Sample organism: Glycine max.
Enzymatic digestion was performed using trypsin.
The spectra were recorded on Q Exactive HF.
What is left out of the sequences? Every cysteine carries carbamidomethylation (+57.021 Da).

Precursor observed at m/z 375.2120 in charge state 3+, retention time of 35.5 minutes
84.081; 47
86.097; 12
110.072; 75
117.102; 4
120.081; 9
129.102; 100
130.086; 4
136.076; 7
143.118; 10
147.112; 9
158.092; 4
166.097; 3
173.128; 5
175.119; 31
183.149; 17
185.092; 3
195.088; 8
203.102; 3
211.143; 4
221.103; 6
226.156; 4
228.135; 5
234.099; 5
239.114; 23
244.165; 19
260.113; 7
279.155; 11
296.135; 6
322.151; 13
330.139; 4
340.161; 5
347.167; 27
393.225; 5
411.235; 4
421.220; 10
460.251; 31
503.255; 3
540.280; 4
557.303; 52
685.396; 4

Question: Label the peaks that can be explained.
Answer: 175.119 [y1] | 347.167 [y3] | 460.251 [y4] | 557.303 [y5] | 279.155 [y5(2+)] | 685.396 [y6] | 239.114 [b2] | 340.161 [b3] | 158.092 [y1-NH3] | 330.139 [y3-NH3] | 540.280 [y5-NH3] | 221.103 [b2-H2O] | 322.151 [b3-H2O] | 421.220 [b4-H2O] | 183.149 [PL-CO internal] | 185.092 [TT-H2O internal] | 203.102 [TT internal] | 211.143 [PL internal] | 226.156 [KP internal] | 84.081 [immonium K-NH3] | 86.097 [immonium L/I] | 110.072 [immonium H]

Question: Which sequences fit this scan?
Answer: HTTVKPLGDR
Estimated confidence: high, 99%

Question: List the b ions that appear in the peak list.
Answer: b2 and b3.